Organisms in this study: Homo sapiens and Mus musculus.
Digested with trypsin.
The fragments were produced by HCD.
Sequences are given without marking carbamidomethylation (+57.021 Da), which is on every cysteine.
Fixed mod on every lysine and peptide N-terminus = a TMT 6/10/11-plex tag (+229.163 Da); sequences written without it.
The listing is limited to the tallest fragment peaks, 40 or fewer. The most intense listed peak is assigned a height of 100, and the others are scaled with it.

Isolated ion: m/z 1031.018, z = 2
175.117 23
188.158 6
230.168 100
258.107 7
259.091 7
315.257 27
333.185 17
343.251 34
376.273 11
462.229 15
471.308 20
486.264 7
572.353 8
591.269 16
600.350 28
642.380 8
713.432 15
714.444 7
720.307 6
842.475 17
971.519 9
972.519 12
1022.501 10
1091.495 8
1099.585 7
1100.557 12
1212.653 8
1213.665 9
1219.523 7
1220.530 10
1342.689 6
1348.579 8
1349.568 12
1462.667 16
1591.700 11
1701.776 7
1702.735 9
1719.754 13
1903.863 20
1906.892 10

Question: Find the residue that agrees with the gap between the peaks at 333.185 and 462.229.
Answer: Between the peaks lies a gap of 129.044, matching glutamate (E), for which the residue mass is 129.043.

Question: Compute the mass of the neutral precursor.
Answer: The m/z less the proton mass (1.00728), all multiplied by 2, is 2060.021 Da.

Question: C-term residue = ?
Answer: Arginine, symbol R.

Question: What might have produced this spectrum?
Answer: IQELEEQLEEEESAR (99%)

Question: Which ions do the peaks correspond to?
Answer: 175.117 = y_1; 230.168 = whole tag; 258.107 = internal-QE; 259.091 = internal-EE; 315.257 = a_1; 333.185 = y_3; 343.251 = b_1; 462.229 = y_4; 471.308 = b_2; 572.353 = a_3; 591.269 = y_5; 600.350 = b_3; 713.432 = b_4; 720.307 = y_6; 842.475 = b_5; 971.519 = b_6; 1022.501 = prec-NH3^2; 1099.585 = b_7; 1212.653 = b_8; 1213.665 = b_8+i; 1219.523 = y_10; 1220.530 = y_10+i; 1348.579 = y_11

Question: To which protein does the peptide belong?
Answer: Myosin-9 (MYH9, P35579, Homo sapiens), residues 945 to 959; the same sequence is also encoded elsewhere (other genes: 1).

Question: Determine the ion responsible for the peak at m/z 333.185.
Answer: The peak at m/z 333.185 belongs to y_3, i.e. the last 3 residues (SAR), charge 1+.